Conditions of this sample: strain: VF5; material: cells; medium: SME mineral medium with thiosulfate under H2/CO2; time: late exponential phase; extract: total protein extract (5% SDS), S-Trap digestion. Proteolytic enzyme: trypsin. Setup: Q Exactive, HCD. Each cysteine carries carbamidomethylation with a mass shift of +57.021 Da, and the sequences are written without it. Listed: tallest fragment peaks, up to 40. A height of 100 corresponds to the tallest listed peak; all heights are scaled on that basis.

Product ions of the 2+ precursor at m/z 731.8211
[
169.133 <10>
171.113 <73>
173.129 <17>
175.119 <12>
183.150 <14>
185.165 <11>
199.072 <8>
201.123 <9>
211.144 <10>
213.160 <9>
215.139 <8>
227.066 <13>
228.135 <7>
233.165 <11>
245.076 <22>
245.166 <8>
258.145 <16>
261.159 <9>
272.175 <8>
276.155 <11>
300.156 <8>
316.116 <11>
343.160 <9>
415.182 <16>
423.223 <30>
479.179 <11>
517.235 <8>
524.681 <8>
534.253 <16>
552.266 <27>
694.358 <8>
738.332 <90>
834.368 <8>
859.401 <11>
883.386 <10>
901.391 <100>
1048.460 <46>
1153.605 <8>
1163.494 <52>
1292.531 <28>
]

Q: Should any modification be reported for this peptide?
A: No, nothing to report.

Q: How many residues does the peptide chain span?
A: Residues: 12.

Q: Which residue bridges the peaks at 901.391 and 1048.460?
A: With a residue mass of 147.068, phenylalanine (F) matches the gap of 147.069.

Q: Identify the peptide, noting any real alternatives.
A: {"GLEDFYGEEFEK": "very high"}

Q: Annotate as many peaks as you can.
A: b2 171.113, internal-ED-H2O 227.066, internal-ED 245.076, y2-H2O 258.145, y2 276.155, b3 300.156, internal-GEE 316.116, b4 415.182, y3 423.223, internal-YGEE 479.179, y4-H2O 534.253, y4 552.266, y6 738.332, y7-H2O 883.386, y7 901.391, y8 1048.460, y9 1163.494, y10 1292.531

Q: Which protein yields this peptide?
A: Ribonucleoside-diphosphate reductase subunit alpha (nrdA, O66503), residues 412 to 423.

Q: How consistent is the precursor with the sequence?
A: Taking 731.8223 as the calculated m/z, the error equals -1.6 ppm.

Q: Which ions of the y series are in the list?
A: y2, y3, y4, y6, y7, y8, y9 and y10.

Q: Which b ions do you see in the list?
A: b2, b3 and b4.